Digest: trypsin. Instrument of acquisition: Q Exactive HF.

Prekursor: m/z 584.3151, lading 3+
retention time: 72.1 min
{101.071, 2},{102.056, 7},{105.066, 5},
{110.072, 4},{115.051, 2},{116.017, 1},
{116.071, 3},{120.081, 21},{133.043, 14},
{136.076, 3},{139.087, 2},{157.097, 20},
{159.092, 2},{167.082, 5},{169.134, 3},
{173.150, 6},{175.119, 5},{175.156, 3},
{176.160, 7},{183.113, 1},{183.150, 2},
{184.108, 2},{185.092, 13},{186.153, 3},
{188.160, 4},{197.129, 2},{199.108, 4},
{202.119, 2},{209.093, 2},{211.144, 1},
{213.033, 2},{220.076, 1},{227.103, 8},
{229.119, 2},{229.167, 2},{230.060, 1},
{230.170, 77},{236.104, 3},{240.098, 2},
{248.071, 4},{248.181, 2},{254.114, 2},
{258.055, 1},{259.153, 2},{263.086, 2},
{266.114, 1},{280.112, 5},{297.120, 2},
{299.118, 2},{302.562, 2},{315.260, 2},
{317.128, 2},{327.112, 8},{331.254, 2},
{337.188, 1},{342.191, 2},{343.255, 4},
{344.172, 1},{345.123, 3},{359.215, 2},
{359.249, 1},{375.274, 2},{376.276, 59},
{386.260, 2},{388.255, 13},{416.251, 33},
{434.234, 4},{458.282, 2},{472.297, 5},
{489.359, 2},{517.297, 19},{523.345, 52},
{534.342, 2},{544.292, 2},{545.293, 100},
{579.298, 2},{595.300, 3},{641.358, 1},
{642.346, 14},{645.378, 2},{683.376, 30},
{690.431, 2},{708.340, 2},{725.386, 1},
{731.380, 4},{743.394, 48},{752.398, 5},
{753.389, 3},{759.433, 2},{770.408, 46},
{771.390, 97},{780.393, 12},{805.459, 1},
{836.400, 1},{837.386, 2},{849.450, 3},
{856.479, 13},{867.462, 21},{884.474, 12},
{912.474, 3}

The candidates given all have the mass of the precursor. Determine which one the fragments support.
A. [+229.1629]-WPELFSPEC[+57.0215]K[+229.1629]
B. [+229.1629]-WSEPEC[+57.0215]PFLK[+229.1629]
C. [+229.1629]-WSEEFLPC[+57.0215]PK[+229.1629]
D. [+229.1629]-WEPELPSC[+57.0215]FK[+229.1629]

The answer is D, [+229.1629]-WEPELPSC[+57.0215]FK[+229.1629]. Matched b and y ion counts: 4 for A, 3 for B, 2 for C and 12 for D.

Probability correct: 0.99
Peak labels:
y1	376.28
y2	523.35
y3	683.38
y3^2	342.19
y4	770.41
y5	867.46
y5^2	434.23
b1	416.25
b2	545.29
b3	642.35
b4	771.39
b5	884.47
y1-NH3	359.25
y4-H2O	752.40
y5-H2O	849.45
a1	388.26
a2	517.30
a4	743.39
a5	856.48
int PS-CO	157.10
int PS-H2O	167.08
int LP-CO	183.15
int PS	185.09
int EP-CO	199.11
int EP-H2O	209.09
int LP	211.14
int SC[+57.0215]-CO	220.08
int EP	227.10
int SC[+57.0215]-H2O	230.06
int SC[+57.0215]	248.07
int PSC[+57.0215]-H2O	327.11
int PSC[+57.0215]	345.12
E immonium	102.06
F immonium	120.08
C(cam) immonium	133.04
W immonium	159.09
intact tag	230.17